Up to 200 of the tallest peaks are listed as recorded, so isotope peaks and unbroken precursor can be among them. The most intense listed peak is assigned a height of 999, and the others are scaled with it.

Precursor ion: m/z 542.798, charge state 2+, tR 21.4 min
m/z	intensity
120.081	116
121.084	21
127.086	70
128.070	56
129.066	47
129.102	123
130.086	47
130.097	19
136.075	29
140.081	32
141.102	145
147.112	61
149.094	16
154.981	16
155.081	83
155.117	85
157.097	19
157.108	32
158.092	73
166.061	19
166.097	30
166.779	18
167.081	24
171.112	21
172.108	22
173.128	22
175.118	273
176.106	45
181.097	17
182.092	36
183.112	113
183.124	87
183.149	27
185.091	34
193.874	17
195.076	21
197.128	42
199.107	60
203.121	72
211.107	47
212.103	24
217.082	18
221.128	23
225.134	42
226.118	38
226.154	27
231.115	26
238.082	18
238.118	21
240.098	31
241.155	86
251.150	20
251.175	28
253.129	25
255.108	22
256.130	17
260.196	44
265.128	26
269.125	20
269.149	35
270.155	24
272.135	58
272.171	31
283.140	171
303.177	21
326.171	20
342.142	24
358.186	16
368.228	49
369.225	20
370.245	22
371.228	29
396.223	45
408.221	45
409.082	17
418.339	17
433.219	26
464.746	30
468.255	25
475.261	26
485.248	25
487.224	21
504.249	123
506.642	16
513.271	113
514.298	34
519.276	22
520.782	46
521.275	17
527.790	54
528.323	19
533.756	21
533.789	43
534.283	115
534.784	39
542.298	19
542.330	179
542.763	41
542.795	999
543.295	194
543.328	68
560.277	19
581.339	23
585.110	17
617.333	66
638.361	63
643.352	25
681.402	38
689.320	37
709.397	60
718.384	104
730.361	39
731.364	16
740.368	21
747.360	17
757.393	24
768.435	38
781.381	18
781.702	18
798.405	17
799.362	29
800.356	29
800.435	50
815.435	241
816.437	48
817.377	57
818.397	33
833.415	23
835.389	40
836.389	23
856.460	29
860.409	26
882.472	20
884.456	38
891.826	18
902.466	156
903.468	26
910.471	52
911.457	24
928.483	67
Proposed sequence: (+26)-RSPTLGASNR
Confidence: high, 90%
Modified residues: an acetaldehyde adduct on the N-terminus
Calculated monoisotopic mass: 1083.5785 Da
Explained intensity: 42%
Cleavages seen: 8 of 9
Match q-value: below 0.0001
Taxon: Homo sapiens
Fragment annotation: precursor++ (542.795), y1+ (175.118), y8+ (815.435), precursor++ isotope (543.295), y9+ (902.466), y5+ (504.249), precursor-NH3++ (534.283), y7+ (718.384), b1+ (183.124), y1-NH3+ (158.092), y6+ (617.333), b6+ (638.361), b7+ (709.397), y2-NH3+ (272.135), b9+ (910.471), y8+ isotope (816.437), y8++ (408.221), precursor-H2O++ (533.789), precursor-NH3++ isotope (534.784), y9-H2O+ (884.456), a7+ (681.402), y1-H2O+ (157.108), y9+ isotope (903.468), b4+ (468.255), b2-NH3+ (253.129), b5+ (581.339), y5-NH3+ (487.224), a9+ (882.472), y8-NH3+ (798.405), y3-H2O+ (358.186)

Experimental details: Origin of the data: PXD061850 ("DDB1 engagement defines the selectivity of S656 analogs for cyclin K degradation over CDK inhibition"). The sample comes from Homo sapiens. Experimental condition: strain: OCI-AML5; material: cells. The protease here was trypsin. Instrument: Q Exactive HF (fragmentation by HCD).